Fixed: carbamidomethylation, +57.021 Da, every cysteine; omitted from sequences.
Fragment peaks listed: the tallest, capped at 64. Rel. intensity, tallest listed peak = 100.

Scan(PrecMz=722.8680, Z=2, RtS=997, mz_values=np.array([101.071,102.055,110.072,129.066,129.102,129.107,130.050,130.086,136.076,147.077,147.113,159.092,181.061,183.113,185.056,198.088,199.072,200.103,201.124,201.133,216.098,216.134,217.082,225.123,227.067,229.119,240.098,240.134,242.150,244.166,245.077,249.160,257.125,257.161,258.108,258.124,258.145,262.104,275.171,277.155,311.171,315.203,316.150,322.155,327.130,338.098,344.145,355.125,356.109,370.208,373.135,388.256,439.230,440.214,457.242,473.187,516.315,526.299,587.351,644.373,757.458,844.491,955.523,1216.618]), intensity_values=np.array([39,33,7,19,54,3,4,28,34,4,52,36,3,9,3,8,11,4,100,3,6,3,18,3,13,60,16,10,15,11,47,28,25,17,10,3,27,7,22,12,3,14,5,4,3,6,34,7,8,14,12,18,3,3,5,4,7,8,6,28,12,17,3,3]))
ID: VEDEQSLGAQLQK - 99%
Modifications: none; Formula: C60H101N17O24; Precursor error: +0.6 ppm; Bonds covered: 11 of 12; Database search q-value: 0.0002
Ion assignments: a2 201.124, b2 229.119, y1-H2O 129.102, y1 147.113, int ED 245.077, immonium Q 101.071, b3 344.145, immonium E 102.055, y1-NH3 130.086, y6 644.373, y2-NH3 258.145, int GAQ 257.125, y2 275.171, int GA 129.066, int ED-CO 217.082, y3 388.256, y8 844.491, y2-H2O 257.161, int EQ-H2O 240.098, int QL 242.150, int QLQ 370.208, int ED-H2O 227.067, int DEQ 373.135, y7 757.458, int EQ 258.108, int QS-H2O 198.088, y4 516.315, int DEQ-H2O 355.125, y5 587.351, int QS 216.098, a3 316.150, b4 473.187, int AQ 200.103, y9-NH3 955.523, y11 1216.618

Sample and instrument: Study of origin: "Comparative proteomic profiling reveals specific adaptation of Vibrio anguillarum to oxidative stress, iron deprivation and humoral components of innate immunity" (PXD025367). Experimental condition: organism: Vibrio anguillarum. The proteins had been digested by trypsin. Data were collected with HCD fragmentation on Q Exactive.